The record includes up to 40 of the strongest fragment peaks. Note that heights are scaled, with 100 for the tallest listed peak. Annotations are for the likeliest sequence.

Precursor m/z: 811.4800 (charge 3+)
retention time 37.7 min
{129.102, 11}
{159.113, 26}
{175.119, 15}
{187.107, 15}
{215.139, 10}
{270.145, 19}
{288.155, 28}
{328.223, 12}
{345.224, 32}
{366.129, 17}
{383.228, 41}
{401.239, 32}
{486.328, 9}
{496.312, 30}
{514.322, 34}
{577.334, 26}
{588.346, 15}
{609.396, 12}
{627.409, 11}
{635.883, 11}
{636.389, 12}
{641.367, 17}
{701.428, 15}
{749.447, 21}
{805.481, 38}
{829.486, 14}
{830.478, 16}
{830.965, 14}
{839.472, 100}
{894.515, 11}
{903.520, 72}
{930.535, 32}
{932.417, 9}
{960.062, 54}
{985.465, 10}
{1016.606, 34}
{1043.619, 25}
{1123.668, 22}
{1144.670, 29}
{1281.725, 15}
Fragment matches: a2 159.11, y1 175.12, b2 187.11, int TL 215.14, b3-H2O 270.15, b3 288.16, int TLL 328.22, y3 345.22, b4-H2O 383.23, b4 401.24, a5 486.33, b5-H2O 496.31, b5 514.32, y5 588.35, b6-H2O 609.40, b6 627.41, b12-H2O 2+ 635.88, b12-H2O 2+ isotope 636.39, y11 2+ 641.37, y6 701.43, y20 3+ 749.45, p-H2O 3+ 805.48, y7 829.49, y15-NH3 2+ 830.97, y15 2+ 839.47, y16-H2O 2+ 894.52, y16 2+ 903.52, y8 930.54, y17 2+ 960.06, y18 2+ 1016.61, y9 1043.62, y20 2+ 1123.67, y10 1144.67, y11 1281.73
Peptide matches:
* SVTLLIKGPNKHTLTQIKDAVR - confident, 99%
Modifications: none
Monoisotopic mass: 2431.4275 Da
Share of listed intensity explained: 91%
Backbone bonds with an ion: 15 of 21
From protein: T-complex protein 1 subunit zeta (CCT6A, P40227)
Location: 371-392
Precursor neutral mass: 2431.418 Da

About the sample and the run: Material from Homo sapiens was analysed. Protease used: trypsin. Ions fragmented via HCD.